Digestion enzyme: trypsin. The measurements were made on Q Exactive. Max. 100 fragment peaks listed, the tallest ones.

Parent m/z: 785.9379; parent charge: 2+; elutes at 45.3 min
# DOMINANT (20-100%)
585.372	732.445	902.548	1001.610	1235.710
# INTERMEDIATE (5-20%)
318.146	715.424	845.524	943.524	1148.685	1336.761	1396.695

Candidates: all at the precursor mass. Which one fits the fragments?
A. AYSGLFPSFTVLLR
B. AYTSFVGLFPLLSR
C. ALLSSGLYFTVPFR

The peptide is AYTSFVGLFPLLSR (B).

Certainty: 0.99
Assigned peaks: 585.372 (y5), 732.445 (y6 +F), 845.524 (y7 +L), 902.548 (y8 +G), 1001.610 (y9 +V), 1148.685 (y10 +F), 1235.710 (y11 +S), 1336.761 (y12 +T), 715.424 (y6-NH3), 318.146 (b3-H2O)